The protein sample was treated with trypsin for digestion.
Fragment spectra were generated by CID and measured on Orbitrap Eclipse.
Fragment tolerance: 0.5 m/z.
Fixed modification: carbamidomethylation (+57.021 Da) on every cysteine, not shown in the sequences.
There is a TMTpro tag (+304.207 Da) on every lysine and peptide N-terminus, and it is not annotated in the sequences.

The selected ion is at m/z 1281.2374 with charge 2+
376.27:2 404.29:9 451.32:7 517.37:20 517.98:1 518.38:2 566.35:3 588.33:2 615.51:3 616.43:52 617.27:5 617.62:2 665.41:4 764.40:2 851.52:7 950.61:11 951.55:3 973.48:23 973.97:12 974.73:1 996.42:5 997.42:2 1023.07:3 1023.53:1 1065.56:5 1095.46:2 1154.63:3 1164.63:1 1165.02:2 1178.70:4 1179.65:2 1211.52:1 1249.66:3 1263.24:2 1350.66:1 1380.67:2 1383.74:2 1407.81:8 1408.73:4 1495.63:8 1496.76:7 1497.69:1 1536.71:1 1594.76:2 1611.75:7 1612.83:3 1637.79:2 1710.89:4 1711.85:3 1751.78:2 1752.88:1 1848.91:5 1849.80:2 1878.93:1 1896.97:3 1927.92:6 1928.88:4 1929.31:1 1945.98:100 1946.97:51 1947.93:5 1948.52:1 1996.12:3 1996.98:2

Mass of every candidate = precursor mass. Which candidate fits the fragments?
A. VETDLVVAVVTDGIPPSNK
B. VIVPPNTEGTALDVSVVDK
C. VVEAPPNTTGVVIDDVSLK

Choose B, VIVPPNTEGTALDVSVVDK.

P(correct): 99%
Assignments: 376.27 -> a1; 404.29 -> b1; 451.32 -> y1; 517.37 -> b2; 566.35 -> y2; 588.33 -> a3; 616.43 -> b3; 617.27 -> b3 isotope; 665.41 -> y3; 764.40 -> y4; 851.52 -> y5; 950.61 -> y6; 951.55 -> y6 isotope; 973.48 -> y16^2+; 1023.07 -> y17^2+; 1065.56 -> y7; 1154.63 -> b8; 1178.70 -> y8; 1179.65 -> y8 isotope; 1249.66 -> y9; 1383.74 -> b11; 1407.81 -> y11; 1408.73 -> y11 isotope; 1611.75 -> b13; 1612.83 -> b13 isotope; 1637.79 -> y13; 1710.89 -> b14; 1711.85 -> b14 isotope; 1848.91 -> y15; 1849.80 -> y15 isotope; 1896.97 -> b16; 1927.92 -> y16-18; 1928.88 -> y16-18 isotope; 1945.98 -> y16; 1946.97 -> y16 isotope; 1996.12 -> b17; 1996.98 -> b17 isotope